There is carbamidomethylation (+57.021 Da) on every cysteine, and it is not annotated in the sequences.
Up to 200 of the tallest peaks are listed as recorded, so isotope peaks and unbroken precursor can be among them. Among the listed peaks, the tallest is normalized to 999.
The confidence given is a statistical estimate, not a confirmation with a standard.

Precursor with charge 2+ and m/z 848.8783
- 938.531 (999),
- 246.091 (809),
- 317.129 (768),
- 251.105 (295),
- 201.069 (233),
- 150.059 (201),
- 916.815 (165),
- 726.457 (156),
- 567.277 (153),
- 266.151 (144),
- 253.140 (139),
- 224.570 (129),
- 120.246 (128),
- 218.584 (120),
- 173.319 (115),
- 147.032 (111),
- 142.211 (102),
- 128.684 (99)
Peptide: MNAATEYVHMLNATM
How sure: 0.85
Also possible: something else (prob. 0.15)
Modified residues: none; Theoretical neutral mass: 1695.7419 Da; Precursor error: +0.1 ppm; Intensity explained: 43%; From protein: serine--tRNA ligase (LOC113505465, A0A7E5WV00); Termini: one end was not made by the enzyme; Residues whose order the peaks leave open: M1-N2, A4-A13
Peak annotations: 150.059 y_1 | 246.091 b_2 | 251.105 y_2 | 317.129 b_3

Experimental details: Species in the dataset: Spodoptera frugiperda and Trichoplusia ni. The proteins were cleaved with trypsin. Note that fragments of known charge are reported as if singly charged.